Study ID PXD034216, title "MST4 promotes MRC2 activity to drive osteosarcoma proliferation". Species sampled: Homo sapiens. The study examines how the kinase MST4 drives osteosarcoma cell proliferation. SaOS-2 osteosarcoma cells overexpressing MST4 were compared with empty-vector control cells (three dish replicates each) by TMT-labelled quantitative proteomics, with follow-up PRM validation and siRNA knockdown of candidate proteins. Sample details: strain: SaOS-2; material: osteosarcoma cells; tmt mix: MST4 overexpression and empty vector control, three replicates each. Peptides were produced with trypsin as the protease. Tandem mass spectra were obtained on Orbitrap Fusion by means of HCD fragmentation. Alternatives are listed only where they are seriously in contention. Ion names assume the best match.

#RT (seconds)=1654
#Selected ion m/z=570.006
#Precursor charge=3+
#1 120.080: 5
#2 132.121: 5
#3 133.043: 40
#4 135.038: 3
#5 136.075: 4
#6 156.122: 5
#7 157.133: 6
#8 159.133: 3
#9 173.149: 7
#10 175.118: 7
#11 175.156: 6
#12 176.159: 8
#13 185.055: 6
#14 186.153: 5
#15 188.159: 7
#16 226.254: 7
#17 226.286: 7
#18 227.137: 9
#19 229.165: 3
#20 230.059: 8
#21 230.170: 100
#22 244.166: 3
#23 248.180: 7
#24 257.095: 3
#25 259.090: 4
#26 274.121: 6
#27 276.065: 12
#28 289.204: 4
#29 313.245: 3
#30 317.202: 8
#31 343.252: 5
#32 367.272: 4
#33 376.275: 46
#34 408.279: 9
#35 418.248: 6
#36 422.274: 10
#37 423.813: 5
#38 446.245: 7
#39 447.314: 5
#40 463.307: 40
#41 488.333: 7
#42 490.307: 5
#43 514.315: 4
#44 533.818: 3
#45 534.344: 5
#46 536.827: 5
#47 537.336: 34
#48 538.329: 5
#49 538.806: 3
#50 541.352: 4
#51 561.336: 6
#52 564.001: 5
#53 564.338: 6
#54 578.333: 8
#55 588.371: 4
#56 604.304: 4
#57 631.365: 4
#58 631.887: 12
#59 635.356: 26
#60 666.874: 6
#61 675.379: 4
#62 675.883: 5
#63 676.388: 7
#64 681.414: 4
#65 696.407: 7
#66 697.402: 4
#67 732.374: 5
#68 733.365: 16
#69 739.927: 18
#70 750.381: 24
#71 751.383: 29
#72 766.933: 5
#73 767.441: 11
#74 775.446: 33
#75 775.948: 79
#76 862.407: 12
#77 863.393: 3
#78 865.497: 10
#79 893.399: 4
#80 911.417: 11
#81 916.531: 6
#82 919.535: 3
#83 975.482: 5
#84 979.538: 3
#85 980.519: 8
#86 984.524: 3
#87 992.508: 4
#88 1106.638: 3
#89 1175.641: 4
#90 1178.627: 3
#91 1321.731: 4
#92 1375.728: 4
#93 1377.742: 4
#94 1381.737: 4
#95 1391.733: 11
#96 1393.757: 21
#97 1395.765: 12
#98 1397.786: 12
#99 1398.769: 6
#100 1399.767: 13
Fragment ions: 376.275 -> y1+ +K[+229.1629], 367.272 -> y2++ +K[+229.1629], 423.813 -> y3++ +L, 488.333 -> y4++ +E, 588.371 -> y6++ +AE, 631.887 -> y7++ +S, 696.407 -> y8++ +E, 317.202 -> b1+ +[+229.1629]-S, 446.245 -> b2+ +E, 604.304 -> b4+ +SA, 733.365 -> b5+ +E, 862.407 -> b6+ +E, 975.482 -> b7+ +L, 666.874 -> b8++ +K[+229.1629], 289.204 -> a1+, 418.248 -> a2+, 564.001 -> p-H2O+++, 564.338 -> p-NH3+++, 230.170 -> intact tag
First choice: [+229.1629]-SESAEELK[+229.1629]K[+229.1629]
Confidence: 99%
Modified residues: a TMT 6/10/11-plex tag on the N-terminus, a TMT 6/10/11-plex tag on K8 and a TMT 6/10/11-plex tag on K9; Intensity explained: 26%; Bonds covered: 8 of 8; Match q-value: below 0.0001; From protein: Apolipoprotein L2 (APOL2, Q9BQE5); Organism: Homo sapiens; Residues the ladder does not order: none